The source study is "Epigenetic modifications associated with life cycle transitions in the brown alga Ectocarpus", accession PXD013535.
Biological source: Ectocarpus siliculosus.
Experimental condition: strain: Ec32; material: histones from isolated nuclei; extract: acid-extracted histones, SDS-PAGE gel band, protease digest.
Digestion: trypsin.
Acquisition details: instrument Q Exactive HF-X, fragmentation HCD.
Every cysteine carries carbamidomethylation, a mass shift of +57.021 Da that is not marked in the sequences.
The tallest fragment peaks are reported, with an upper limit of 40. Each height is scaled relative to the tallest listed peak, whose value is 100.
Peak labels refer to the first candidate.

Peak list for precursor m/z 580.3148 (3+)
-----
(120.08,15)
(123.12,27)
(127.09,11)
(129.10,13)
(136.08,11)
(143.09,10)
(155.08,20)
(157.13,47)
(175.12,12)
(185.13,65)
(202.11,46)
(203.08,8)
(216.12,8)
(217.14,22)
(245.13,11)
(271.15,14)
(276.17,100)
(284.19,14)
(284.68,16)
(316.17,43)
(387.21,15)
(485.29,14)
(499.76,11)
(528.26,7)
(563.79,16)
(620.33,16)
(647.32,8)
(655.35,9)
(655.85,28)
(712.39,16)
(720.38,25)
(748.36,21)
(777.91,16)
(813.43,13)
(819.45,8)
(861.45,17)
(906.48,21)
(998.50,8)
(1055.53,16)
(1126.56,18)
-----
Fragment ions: y1 = 175.12 | y2 = 276.17 | y5 = 647.32 | y6 = 748.36 | y7 = 861.45 | y8 = 998.50 | y8^2 = 499.76 | y9 = 1055.53 | y10 = 1126.56 | y10^2 = 563.79 | y11^2 = 620.33 | y12^2 = 655.85 | y13^2 = 712.39 | y14^2 = 777.91 | y15^2 = 813.43 | b2 = 185.13 | b3 = 316.17 | a2 = 157.13 | int AM = 203.08 | int AMLA = 387.21
Possible peptides:
* IAMLAIAGHLTQQN(deam)TR, 90%
Mods: deamidation on N14
Theoretical neutral mass: 1737.9196 Da
Precursor mass error: +1.7 ppm
Backbone bonds with an ion: 13 of 15
Order not shown by the fragments: Q12-N14